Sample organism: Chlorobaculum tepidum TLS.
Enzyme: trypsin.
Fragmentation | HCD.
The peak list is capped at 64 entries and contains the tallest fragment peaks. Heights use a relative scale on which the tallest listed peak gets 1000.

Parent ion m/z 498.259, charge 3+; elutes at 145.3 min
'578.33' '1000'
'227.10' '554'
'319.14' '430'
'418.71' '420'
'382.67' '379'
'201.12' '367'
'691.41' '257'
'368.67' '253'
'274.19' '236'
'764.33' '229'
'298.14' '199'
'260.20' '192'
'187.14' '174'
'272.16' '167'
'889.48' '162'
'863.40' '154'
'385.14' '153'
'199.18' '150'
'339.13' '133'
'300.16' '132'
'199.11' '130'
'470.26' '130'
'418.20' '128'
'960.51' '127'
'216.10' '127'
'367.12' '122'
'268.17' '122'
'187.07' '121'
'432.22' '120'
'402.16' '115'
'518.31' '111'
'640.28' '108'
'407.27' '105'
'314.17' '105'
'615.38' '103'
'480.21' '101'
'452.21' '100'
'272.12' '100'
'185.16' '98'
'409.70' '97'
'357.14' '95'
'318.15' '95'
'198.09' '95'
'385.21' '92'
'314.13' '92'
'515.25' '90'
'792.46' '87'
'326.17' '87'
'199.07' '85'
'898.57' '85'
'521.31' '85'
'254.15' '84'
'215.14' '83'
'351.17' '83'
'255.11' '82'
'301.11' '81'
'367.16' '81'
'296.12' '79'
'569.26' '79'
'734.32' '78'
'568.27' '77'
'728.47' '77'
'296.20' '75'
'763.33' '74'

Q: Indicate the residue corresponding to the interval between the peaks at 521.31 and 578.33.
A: Difference 57.02, in line with glycine (G) (residue mass 57.02).

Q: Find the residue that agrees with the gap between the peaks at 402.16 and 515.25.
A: The observed gap, 113.09, agrees with the residue mass of leucine or isoleucine (L/I), 113.08.

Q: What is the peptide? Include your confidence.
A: TNGELADTLGNFIK
Confidence in the match: 99%
Could also be: none

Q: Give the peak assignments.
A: 260.20 y2; 407.27 y3; 521.31 y4; 578.33 y5; 691.41 y6; 792.46 y7; 216.10 b2; 402.16 b4; 515.25 b5; 889.48 y8-H2O; 960.51 y9-H2O; 198.09 b2-H2O; 199.07 b2-NH3; 255.11 b3-H2O; 385.14 b4-NH3; 568.27 b6-H2O; 569.26 b6-NH3; 254.15 internal TLG-H2O; 272.16 internal TLG; 300.16 internal GEL; 301.11 internal NGE; 314.17 internal ELA; 319.14 internal GNF; 432.22 internal LGNF

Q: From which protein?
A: Methionine--tRNA ligase (metG, P59077), residues 393 to 406.

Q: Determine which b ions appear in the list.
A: b2, b4 and b5.